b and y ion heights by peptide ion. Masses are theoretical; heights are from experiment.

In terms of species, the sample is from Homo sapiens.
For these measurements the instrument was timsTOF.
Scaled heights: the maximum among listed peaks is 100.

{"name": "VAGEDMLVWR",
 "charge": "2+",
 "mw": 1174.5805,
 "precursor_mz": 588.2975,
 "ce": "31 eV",
 "peaks": [[357.177, 51, "b4+"], [361.198, 48, "y2+"], [460.267, 48, "y3+"], [472.204, 40, "b5+"], [573.351, 66, "y4+"], [603.244, 23, "b6+"], [704.391, 93, "y5+"], [716.328, 45, "b7+"], [819.418, 51, "y6+"], [948.461, 27, "y7+"], [1005.482, 100, "y8+"], [1076.519, 25, "y9+"]]}

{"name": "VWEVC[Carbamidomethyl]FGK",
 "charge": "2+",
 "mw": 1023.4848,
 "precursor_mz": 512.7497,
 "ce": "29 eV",
 "peaks": [[286.155, 20, "b2+"], [351.203, 41, "y3+"], [415.198, 64, "b3+"], [511.233, 37, "y4+"], [514.266, 47, "b4+"], [610.302, 49, "y5+"], [739.344, 100, "y6+"], [925.424, 56, "y7+"]]}

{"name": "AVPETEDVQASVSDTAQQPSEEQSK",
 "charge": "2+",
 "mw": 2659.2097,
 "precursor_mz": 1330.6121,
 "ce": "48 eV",
 "peaks": [[491.246, 100, "y4+"], [627.298, 69, "b6+"], [742.325, 30, "b7+"], [804.373, 40, "y7+"], [932.432, 30, "y8+"], [969.452, 44, "b9+"]]}

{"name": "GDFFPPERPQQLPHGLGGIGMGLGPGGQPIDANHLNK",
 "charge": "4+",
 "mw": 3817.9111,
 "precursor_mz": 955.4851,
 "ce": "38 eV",
 "peaks": [[406.206, 100, "y7++"], [467.193, 53, "b4+"], [511.275, 48, "y9++"], [680.852, 76, "y13++"], [706.852, 65, "b12++"], [709.363, 49, "y14++"], [765.905, 67, "y15++"], [794.416, 41, "y16++"], [811.406, 18, "y7+"], [908.960, 49, "b16++"], [946.442, 47, "b8+"], [965.982, 77, "b18++"], [1002.010, 47, "y21++"], [1021.543, 45, "y9+"], [1022.524, 30, "b19++"], [1145.065, 61, "b22++"], [1155.592, 33, "y24++"], [1201.607, 63, "b23++"], [1204.119, 59, "y25++"], [1206.623, 23, "y11+"], [1230.118, 32, "b24++"]]}

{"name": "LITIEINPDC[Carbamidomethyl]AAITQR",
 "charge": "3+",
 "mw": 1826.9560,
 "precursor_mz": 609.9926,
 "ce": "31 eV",
 "peaks": [[294.677, 54, "y5++"], [303.178, 63, "y2+"], [328.223, 39, "b3+"], [404.225, 55, "y3+"], [410.211, 63, "y7++"], [441.307, 18, "b4+"], [516.251, 100, "y9++"], [517.309, 45, "y4+"], [570.350, 26, "b5+"], [573.272, 41, "y10++"], [588.346, 37, "y5+"], [629.814, 44, "y11++"], [659.383, 64, "y6+"], [683.434, 46, "b6+"], [797.477, 22, "b7+"], [819.414, 49, "y7+"], [934.441, 59, "y8+"], [1009.556, 38, "b9+"], [1031.494, 40, "y9+"], [1145.537, 20, "y10+"], [1169.587, 28, "b10+"], [1258.621, 65, "y11+"], [1387.663, 22, "y12+"]]}

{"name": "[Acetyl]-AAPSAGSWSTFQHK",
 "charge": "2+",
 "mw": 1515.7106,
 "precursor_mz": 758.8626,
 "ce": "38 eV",
 "peaks": [[282.145, 51, "b3+"], [369.177, 31, "b4+"], [412.230, 23, "y3+"], [497.235, 41, "b6+"], [559.299, 35, "y4+"], [584.267, 27, "b7+"], [660.346, 30, "y5+"], [747.378, 100, "y6+"], [933.458, 53, "y7+"], [1020.490, 29, "y8+"], [1077.511, 21, "y9+"], [1148.548, 35, "y10+"], [1235.580, 34, "y11+"], [1332.633, 20, "y12+"]]}

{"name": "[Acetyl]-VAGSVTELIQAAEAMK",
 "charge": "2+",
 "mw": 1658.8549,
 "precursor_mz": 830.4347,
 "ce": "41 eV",
 "peaks": [[213.123, 44, "b2+"], [270.145, 97, "b3+"], [456.245, 88, "b5+"], [478.233, 73, "y4+"], [549.270, 40, "y5+"], [686.336, 38, "b7+"], [748.366, 90, "y7+"], [799.420, 100, "b8+"], [861.450, 70, "y8+"], [912.504, 66, "b9+"], [974.534, 30, "y9+"], [1103.577, 23, "y10+"], [1204.624, 52, "y11+"], [1303.693, 37, "y12+"], [1447.746, 42, "y14+"]]}

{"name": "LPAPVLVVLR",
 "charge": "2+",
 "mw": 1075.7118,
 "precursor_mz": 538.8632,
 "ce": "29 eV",
 "peaks": [[211.144, 20, "b2+"], [282.181, 15, "b3+"], [288.203, 34, "y2+"], [387.271, 18, "y3+"], [478.302, 24, "b5+"], [486.340, 100, "y4+"], [591.386, 17, "b6+"], [599.424, 42, "y5+"], [698.492, 18, "y6+"], [789.523, 14, "b8+"], [795.545, 97, "y7+"], [866.582, 55, "y8+"], [963.635, 17, "y9+"]]}